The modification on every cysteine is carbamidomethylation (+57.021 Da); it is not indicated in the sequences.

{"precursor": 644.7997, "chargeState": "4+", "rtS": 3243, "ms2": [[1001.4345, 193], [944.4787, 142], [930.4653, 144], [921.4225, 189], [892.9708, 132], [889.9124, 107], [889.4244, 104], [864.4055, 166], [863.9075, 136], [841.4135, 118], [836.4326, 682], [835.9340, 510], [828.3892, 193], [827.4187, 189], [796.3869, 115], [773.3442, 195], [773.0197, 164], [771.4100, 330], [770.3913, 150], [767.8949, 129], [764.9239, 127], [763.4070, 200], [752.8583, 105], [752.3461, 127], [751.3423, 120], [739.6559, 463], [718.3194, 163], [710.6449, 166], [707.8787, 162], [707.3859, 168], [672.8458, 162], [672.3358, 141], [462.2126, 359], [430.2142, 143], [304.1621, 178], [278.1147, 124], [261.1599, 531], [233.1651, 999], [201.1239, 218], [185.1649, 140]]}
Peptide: LFVSGACDASAKLW(diox)DVREGM(ox)CR (35%); something else (65%)
Peaks accounted for:
233.1651,a2
261.1599,b2
739.6559,y19^3+
462.2126,y7^2+
828.3892,y13^2+
1001.4345,y16^2+
921.4225,b9
864.4055,y14^2+ isotope
710.6449,y18^3+
430.2142,y7-64^2+
863.9075,y14^2+
796.3869,y13-64^2+

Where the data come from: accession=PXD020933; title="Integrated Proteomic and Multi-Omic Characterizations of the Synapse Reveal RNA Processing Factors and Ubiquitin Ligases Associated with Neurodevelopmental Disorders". Organisms in this study: Homo sapiens and Mus musculus. Sample details: strain: hiPSC-derived induced neurons; material: induced neurons; time: 3 weeks; extract: postsynaptic density fraction. Digestion protease: trypsin. Setup: Q Exactive, HCD.